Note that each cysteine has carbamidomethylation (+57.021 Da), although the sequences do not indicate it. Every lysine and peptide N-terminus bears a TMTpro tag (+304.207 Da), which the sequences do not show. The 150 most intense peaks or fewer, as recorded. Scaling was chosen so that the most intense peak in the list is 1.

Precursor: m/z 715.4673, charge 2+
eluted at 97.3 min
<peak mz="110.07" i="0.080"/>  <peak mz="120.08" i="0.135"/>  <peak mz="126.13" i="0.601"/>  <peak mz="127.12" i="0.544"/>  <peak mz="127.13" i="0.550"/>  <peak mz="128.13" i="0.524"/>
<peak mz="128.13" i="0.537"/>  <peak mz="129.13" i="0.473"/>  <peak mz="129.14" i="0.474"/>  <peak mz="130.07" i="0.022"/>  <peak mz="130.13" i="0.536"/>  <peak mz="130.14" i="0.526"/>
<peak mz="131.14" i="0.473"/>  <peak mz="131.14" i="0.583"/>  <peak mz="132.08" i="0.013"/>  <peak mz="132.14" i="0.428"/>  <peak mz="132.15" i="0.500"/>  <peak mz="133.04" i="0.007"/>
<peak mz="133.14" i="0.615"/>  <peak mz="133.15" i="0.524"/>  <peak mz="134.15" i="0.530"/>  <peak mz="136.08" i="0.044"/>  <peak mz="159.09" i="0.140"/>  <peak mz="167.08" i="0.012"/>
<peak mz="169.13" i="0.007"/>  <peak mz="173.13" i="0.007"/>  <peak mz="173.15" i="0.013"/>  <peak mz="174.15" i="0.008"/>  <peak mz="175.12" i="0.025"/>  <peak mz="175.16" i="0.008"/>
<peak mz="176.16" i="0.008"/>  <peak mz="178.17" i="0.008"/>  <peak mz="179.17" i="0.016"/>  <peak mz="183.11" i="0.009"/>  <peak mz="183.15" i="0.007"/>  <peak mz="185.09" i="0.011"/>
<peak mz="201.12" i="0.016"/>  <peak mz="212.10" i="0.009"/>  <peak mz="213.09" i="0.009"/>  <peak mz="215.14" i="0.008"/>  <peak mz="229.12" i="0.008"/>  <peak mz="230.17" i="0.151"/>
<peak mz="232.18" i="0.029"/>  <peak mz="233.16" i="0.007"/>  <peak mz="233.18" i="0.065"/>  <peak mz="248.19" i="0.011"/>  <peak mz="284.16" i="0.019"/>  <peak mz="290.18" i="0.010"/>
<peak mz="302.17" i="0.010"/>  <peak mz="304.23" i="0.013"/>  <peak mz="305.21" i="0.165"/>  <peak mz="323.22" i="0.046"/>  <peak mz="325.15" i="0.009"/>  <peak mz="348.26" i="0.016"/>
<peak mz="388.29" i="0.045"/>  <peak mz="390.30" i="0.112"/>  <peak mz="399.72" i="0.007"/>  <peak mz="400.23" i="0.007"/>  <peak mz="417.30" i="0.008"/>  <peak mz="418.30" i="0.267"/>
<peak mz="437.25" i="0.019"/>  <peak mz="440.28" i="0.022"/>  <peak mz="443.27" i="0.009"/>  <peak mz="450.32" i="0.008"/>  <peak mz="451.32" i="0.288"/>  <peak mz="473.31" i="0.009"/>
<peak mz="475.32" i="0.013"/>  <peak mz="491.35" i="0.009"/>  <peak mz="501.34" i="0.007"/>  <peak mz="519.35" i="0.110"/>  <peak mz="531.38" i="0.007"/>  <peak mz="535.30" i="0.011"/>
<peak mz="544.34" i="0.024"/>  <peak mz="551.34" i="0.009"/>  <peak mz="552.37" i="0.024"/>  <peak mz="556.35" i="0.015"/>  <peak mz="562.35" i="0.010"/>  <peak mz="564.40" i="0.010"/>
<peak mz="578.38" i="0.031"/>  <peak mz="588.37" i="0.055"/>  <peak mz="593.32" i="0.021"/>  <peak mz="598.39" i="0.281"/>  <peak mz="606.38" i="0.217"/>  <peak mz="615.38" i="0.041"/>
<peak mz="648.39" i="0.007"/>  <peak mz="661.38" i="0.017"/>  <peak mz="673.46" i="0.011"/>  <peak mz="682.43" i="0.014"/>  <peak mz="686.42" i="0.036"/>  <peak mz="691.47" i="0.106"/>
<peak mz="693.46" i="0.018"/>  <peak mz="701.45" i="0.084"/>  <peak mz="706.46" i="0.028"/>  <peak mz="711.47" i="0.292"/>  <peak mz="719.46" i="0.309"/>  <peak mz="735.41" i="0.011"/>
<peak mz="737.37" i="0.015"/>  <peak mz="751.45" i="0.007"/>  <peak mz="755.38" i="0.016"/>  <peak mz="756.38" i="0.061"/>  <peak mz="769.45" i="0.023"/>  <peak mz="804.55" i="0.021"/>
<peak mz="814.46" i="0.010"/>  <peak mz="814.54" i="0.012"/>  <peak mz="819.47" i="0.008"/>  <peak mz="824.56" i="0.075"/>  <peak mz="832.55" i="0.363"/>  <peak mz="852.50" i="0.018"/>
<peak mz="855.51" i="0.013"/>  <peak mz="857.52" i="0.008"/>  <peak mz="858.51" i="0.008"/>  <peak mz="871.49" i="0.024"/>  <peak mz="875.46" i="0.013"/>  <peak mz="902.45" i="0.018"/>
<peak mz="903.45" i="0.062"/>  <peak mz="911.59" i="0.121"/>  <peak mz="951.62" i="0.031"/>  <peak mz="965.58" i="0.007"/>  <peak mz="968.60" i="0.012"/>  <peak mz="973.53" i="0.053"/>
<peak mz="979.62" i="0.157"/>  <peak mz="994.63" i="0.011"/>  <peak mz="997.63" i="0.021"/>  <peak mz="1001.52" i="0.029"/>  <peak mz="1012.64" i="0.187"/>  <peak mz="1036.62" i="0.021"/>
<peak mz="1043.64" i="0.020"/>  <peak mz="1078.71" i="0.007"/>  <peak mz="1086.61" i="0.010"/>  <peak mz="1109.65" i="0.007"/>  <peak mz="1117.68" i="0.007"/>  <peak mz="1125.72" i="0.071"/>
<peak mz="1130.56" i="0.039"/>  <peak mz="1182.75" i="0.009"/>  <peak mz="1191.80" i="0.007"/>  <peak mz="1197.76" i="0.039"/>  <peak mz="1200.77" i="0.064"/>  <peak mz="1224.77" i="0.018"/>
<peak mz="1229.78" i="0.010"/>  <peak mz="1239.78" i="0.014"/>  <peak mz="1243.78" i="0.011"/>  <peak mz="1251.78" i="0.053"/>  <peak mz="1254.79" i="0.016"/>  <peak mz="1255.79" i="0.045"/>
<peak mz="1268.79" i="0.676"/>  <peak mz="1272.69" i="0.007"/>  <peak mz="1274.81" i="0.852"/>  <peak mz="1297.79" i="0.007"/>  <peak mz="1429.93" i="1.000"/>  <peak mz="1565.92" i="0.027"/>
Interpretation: LTSILFK (secure, 99%)
Elemental formula: C56[13C]14H118N10[15N]4O16; Theoretical neutral mass: 1428.9201 Da; Measured neutral mass: 1428.920 Da; Order taken from the database: none
Annotation: F immonium 120.08, reporter 126.13, reporter 127.12, reporter 127.13, reporter 128.13, reporter 128.13, reporter 129.13, reporter 129.14, reporter 130.13, reporter 130.14, reporter 131.14, reporter 131.14, reporter 132.14, reporter 132.15, reporter 133.14, reporter 133.15, reporter 134.15, internal-TSI-H2O 284.16, internal-TSI 302.17, intact tag 305.21, a1+ 390.30, b1+ 418.30, y1+ 451.32, a2+ 491.35, b2-H2O+ 501.34, b2+ 519.35, a3+ 578.38, b3-H2O+ 588.37, y2+ 598.39, b3+ 606.38, a4+ 691.47, y3-H2O+ 693.46, b4-H2O+ 701.45, parent-H2O++ 706.46, y3+ 711.47, b4+ 719.46, a5+ 804.55, b5-H2O+ 814.54, y4+ 824.56, b5+ 832.55, y5+ 911.59, a6+ 951.62, b6+ 979.62, y6-H2O+ 994.63, y6+ 1012.64, parent+ 1429.93

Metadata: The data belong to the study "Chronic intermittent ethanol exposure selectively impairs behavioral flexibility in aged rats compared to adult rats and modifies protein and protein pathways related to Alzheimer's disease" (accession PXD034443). The origin of the sample is Rattus norvegicus. Sample details: material: hippocampus; time: young adult (8 weeks old at start); tmt mix: ethanol gavage and water gavage rats; fraction: 6. Peptides were produced with trypsin as the protease. Which instrument? Q Exactive HF.